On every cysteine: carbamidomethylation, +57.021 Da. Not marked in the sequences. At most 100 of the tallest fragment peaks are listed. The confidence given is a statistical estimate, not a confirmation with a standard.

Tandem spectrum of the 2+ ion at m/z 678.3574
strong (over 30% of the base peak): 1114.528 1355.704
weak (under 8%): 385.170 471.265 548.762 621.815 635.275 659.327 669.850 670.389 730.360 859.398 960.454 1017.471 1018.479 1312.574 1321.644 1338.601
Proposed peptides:
- LKPGTEAGMQAPR | 99%
Theoretical neutral mass: 1354.7027 Da
Share of listed intensity explained: 95%
Species: Akkermansia muciniphila
Observed mass: 1354.700 Da
Specificity: one end was not made by the enzyme
Assignments: 385.170 internal PGTE; 471.265 y4; 548.762 y11-H2O++; 621.815 y12++; 659.327 y6; 669.850 precursor-NH3++; 730.360 y7; 859.398 y8; 960.454 y9; 1017.471 y10; 1018.479 y10 isotope; 1114.528 y11; 1355.704 precursor

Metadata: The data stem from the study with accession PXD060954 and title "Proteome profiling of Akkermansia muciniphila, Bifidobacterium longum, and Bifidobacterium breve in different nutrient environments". This one is from Akkermansia muciniphila ATCC BAA-835. Conditions of this sample: strain: ATCC BAA-835; treatment: monoculture; medium: BHI base medium; material: cell pellet; time: 24 h. Proteins were subjected to digestion with trypsin. Instrument | timsTOF Pro.